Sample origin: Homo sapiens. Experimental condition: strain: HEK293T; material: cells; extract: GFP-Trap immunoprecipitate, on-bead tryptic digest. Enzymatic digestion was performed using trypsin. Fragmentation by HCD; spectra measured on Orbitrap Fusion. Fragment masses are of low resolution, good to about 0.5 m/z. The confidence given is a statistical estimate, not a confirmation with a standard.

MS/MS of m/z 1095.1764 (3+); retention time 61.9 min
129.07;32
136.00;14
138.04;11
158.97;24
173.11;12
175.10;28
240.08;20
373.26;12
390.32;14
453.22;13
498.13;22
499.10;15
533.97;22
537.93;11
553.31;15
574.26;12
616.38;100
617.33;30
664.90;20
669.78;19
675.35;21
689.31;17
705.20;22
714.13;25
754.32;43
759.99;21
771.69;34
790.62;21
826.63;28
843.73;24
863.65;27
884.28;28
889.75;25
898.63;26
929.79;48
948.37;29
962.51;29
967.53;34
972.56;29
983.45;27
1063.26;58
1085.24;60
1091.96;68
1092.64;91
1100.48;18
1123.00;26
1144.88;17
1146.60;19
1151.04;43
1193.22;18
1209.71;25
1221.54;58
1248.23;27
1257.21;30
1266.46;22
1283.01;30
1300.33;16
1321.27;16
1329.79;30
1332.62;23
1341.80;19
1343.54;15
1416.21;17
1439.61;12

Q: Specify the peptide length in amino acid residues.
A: 27 residues long.

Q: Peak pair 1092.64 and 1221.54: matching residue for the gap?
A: The gap comes to 128.90. The residue that fits is glutamate (E), residue mass 129.04.

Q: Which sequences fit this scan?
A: (-17.03)-QQEEKQQTTLTEWYSAQENSFKPESQR
Probability: 99%
Runners-up: n/a

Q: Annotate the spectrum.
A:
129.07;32 unassigned
136.00;14 Imm-Y
138.04;11 unassigned
158.97;24 Imm-W
173.11;12 unassigned
175.10;28 y1
240.08;20 b2
373.26;12 unassigned
390.32;14 y3
453.22;13 unassigned
498.13;22 b4
499.10;15 unassigned
533.97;22 unassigned
537.93;11 unassigned
553.31;15 unassigned
574.26;12 unassigned
616.38;100 y5
617.33;30 y5 M+1
664.90;20 unassigned
669.78;19 unassigned
675.35;21 y11²⁺
689.31;17 unassigned
705.20;22 unassigned
714.13;25 unassigned
754.32;43 b6 or y13²⁺
759.99;21 unassigned
771.69;34 unassigned
790.62;21 unassigned
826.63;28 unassigned
843.73;24 unassigned
863.65;27 unassigned
884.28;28 unassigned
889.75;25 unassigned
898.63;26 unassigned
929.79;48 y23³⁺
948.37;29 unassigned
962.51;29 unassigned
967.53;34 unassigned
972.56;29 y24³⁺
983.45;27 b8
1063.26;58 unassigned
1085.24;60 unassigned
1091.96;68 unassigned
1092.64;91 y9
1100.48;18 y18²⁺
1123.00;26 unassigned
1144.88;17 unassigned
1146.60;19 unassigned
1151.04;43 y19²⁺
1193.22;18 unassigned
1209.71;25 unassigned
1221.54;58 y10
1248.23;27 unassigned
1257.21;30 unassigned
1266.46;22 unassigned
1283.01;30 unassigned
1300.33;16 unassigned
1321.27;16 unassigned
1329.79;30 y22²⁺
1332.62;23 y11-NH3
1341.80;19 unassigned
1343.54;15 unassigned
1416.21;17 unassigned
1439.61;12 unassigned